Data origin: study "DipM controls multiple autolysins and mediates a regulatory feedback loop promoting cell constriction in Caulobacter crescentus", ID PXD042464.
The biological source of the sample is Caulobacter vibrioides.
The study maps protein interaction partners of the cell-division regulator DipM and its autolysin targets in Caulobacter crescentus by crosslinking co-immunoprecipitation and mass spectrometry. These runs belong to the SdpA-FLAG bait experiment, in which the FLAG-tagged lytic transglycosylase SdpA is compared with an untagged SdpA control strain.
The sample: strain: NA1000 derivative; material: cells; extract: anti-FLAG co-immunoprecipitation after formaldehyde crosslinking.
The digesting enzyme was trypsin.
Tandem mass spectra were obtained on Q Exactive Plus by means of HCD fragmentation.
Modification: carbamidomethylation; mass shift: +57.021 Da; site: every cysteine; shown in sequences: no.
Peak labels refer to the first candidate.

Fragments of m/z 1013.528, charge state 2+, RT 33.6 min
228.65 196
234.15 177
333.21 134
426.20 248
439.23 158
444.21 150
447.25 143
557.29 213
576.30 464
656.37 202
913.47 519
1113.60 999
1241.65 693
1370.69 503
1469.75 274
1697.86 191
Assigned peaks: 234.15 [y2], 333.21 [y3], 447.25 [y4], 576.30 [y5], 1113.60 [y10], 1241.65 [y12], 1370.69 [y13], 1469.75 [y14], 1697.86 [y16], 444.21 [b4], 557.29 [b5], 656.37 [b6], 913.47 [b9], 426.20 [b4-H2O], 439.23 [PQNV internal]
Sequence: EAKDLVEGAPQNVVENVSK, 99%
Formula: C86H144N24O32 | Explained intensity: 96% | Bond coverage: 10 of 18 | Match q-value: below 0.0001 | Organism: Caulobacter vibrioides | Precursor neutral mass: 2025.041 Da | Residues whose order the peaks leave open: E1-K3, G8-A9, P10-V14, S18-K19